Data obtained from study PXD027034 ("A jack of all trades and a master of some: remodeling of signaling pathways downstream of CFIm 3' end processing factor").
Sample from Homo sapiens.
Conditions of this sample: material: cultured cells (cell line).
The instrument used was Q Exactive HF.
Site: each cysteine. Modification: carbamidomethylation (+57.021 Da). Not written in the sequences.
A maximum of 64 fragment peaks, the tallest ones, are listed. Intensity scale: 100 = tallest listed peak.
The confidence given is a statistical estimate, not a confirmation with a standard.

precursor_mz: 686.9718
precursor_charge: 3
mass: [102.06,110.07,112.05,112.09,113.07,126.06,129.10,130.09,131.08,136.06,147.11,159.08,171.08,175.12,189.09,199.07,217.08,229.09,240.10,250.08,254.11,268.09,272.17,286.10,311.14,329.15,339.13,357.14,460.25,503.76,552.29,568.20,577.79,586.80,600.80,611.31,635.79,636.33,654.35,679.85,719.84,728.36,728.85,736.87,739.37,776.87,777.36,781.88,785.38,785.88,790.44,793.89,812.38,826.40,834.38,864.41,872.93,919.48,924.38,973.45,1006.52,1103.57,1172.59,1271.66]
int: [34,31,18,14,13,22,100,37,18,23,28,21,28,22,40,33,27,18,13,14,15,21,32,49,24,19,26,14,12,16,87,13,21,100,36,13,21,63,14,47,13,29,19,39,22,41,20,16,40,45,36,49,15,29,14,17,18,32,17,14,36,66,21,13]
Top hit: ESSANNSVS[Phospho]PSESLRASEK
Conf.: almost certain
Could also be: -
Molecular formula: C78H132N25O38P; Calculated monoisotopic mass: 2057.8903 Da; Intensity explained: 59%; Cleavages seen: 7 of 18; Protein: Transducin-like enhancer protein 3 (TLE3, Q04726); Species: Homo sapiens; Stretches of unproven order: E1-S2, S3-V8, S13-E18
Ion assignments:
m/z 147.11: y1 +K
m/z 790.44: y7
m/z 919.48: y8 +E
m/z 460.25: y8^2
m/z 1006.52: y9 +S
m/z 503.76: y9^2
m/z 1103.57: y10 +P
m/z 552.29: y10^2
m/z 635.79: y11^2 +S[Phospho]
m/z 217.08: b2 +ES
m/z 129.10: y1-18
m/z 130.09: y1-17
m/z 1172.59: y11-98
m/z 586.80: y11-98^2
m/z 1271.66: y12-98
m/z 636.33: y12-98^2
m/z 679.85: y13-98^2
m/z 736.87: y14-98^2
m/z 793.89: y15-98^2
m/z 872.93: y17-98^2
m/z 199.07: b2-18
m/z 286.10: b3-18
m/z 357.14: b4-18
m/z 102.06: a1
m/z 189.09: a2
m/z 131.08: SA-28 internal
m/z 159.08: SA internal
m/z 229.09: NN internal
m/z 112.09: immonium R-17